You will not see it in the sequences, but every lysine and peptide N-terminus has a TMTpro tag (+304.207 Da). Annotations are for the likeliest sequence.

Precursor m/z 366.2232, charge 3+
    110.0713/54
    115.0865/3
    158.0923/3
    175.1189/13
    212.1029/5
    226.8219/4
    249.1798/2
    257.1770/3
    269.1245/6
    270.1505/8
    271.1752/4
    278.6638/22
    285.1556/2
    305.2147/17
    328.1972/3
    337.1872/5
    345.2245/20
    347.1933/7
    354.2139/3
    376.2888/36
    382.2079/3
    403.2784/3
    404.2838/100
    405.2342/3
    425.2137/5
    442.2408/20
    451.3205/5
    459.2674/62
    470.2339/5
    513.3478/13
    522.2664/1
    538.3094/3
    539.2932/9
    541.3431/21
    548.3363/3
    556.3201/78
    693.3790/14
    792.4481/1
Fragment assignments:
  404.2838 b1
  556.3201 y5
  459.2674 y4
  110.0713 imm. H
  376.2888 a1
  278.6638 y5^2
  541.3431 b2
  345.2245 y3
  442.2408 y4-NH3
  305.2147 tag ion
  693.3790 y6
  513.3478 a2
  175.1189 y1
  539.2932 y5-NH3
  270.1505 y5-NH3^2
  347.1933 y6^2
  269.1245 internal PNG
  212.1029 internal PN
  271.1752 b2^2
  405.2342 b5^2
  158.0923 y1-NH3
  382.2079 internal PNGI
  328.1972 y3-NH3
  285.1556 internal NGI
Proposed peptide: VHPNGIR
Reliability: confident, 99%
Modified residues: only the fixed ones
Calculated monoisotopic mass: 1095.6474 Da
Precursor mass error: +0.4 ppm
Explained intensity: 92%
Cleavages seen: 6 of 6
Precursor neutral mass: 1095.648 Da
Residues the ladder does not order: none

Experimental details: Digestion of the proteins employed trypsin. Spectra were acquired on Orbitrap Fusion Lumos.